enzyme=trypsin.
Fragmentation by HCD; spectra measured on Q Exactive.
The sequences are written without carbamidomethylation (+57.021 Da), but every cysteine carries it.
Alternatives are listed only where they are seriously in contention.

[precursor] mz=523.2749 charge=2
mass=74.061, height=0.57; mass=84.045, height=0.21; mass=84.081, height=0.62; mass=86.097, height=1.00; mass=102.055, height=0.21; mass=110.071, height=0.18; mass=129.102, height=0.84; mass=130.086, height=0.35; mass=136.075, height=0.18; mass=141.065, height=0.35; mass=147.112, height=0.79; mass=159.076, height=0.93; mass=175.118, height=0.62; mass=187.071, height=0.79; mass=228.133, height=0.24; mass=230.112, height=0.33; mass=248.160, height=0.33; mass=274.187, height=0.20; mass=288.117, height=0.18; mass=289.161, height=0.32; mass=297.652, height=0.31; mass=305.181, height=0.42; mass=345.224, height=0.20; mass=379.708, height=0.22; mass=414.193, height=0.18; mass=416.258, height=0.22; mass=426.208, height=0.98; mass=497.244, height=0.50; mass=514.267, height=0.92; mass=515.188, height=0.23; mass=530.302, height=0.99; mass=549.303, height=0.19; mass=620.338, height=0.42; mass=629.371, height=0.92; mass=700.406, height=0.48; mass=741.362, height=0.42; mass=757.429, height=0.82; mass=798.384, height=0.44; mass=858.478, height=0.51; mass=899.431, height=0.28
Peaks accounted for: y1 +K 147.112; y2 +T 248.160; y3 +G 305.181; y5 +PF 549.303; y6 +A 620.338; b4 426.208; b5 +A 497.244; b6²⁺ +P 297.652; b7 +F 741.362; b8 +G 798.384; b9 +T 899.431; y1-H2O 129.102; y1-NH3 130.086; precursor-H2O²⁺ 514.267; imm(T) 74.061; imm(K-NH3) 84.081
Putative peptide: RGPDAPFGTK - near certain
Mods: none; Formula: C46H72N14O14; Mass error: +0.0 ppm; Cleavages seen: 6 of 9; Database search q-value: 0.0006; Observed mass: 1044.535 Da; Order taken from the database: R1-D4